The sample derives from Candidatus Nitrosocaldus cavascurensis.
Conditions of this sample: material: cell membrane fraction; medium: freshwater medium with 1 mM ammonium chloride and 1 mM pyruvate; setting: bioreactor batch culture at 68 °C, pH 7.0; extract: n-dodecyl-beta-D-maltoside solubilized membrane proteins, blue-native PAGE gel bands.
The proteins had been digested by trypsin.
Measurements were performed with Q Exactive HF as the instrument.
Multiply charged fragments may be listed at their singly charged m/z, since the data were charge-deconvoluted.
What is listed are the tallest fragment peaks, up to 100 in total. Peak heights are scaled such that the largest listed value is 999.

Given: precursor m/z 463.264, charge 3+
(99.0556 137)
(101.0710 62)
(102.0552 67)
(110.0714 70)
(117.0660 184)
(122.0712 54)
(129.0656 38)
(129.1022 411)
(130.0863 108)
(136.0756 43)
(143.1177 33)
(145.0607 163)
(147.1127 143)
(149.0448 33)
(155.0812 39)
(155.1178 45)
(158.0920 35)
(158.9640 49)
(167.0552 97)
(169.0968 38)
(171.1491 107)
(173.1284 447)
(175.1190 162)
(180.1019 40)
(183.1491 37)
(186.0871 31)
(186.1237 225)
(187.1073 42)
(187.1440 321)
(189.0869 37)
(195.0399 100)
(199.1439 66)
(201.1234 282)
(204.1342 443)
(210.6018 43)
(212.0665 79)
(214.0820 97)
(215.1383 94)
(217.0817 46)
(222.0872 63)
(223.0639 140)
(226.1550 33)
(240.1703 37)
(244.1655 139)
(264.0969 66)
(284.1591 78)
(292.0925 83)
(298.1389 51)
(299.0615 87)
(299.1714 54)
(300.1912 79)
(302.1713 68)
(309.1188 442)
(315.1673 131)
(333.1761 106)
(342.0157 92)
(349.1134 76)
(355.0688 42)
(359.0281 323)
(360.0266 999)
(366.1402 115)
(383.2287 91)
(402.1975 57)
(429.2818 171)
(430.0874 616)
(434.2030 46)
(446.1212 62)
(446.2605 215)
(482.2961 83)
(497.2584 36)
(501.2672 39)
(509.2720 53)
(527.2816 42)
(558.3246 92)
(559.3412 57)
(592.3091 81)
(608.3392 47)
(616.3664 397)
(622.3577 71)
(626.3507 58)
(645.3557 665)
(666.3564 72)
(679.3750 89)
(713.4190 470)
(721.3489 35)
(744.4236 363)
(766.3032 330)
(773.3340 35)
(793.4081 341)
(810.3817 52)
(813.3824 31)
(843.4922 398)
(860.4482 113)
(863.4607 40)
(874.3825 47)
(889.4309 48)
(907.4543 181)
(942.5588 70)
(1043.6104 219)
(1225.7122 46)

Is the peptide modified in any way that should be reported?
No reportable modification.

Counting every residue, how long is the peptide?
14 residues long.

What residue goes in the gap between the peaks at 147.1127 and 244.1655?
Observed difference: 97.0528. Matching residue: proline (P). Residue mass: 97.0528.

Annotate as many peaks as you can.
102.06 immonium E
117.07 a(2)
129.10 y(1)-H2O
130.09 y(1)-NH3
145.06 b(2)
147.11 y(1)
214.08 b(3)-H2O
226.16 y(2)-H2O
244.17 y(2)
284.16 int. SIT-H2O
300.19 int. TVV
302.17 int. SIT
315.17 int. EGK
402.20 int. SEGK
429.28 y(4)
527.28 b(6)-H2O
558.32 y(5)
626.35 b(7)-H2O
645.36 y(6)
744.42 y(7)
843.49 y(8)
942.56 y(9)
1043.61 y(10)
1225.71 y(12)-H2O

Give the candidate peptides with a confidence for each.
GSSITVVVSEGKPK (99%)

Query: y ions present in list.
y1, y2, y4, y5, y6, y7, y8, y9 and y10.

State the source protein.
Putative glycosyltransferase (NCAV_0102, A0A2K5ANU1), residues 276 to 289.

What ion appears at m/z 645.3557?
You are looking at y(6) at m/z 645.3557, which corresponds to the last 6 residues (SEGKPK), charge 1+.